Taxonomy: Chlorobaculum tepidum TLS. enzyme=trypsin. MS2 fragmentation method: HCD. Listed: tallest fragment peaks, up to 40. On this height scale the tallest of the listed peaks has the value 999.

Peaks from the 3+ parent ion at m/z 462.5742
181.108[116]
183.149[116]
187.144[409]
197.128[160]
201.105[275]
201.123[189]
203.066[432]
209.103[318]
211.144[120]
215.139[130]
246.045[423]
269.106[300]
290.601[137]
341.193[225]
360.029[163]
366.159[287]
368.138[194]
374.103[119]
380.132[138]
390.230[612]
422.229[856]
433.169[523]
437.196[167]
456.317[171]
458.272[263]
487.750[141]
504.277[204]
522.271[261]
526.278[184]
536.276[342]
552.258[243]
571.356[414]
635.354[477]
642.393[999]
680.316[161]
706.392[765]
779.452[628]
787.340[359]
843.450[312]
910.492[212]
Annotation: y3 = 341.193; y7 = 787.340; b8 = 843.450
Peptide candidates:
#1 AVLTTIDEAMHGK [90%]
Modifications: none
Elemental formula: C59H100N16O20S
Calculated mass: 1384.7021 Da
Share of listed intensity explained: 7%
Cleavages seen: 3 of 12
Protein: Basic membrane protein A (bmpA, Q8KDL1)
Position in protein: 283-295
Neutral mass: 1384.701 Da
Stretches of unproven order: A1-I6, D7-E8, A9-M10, H11-K13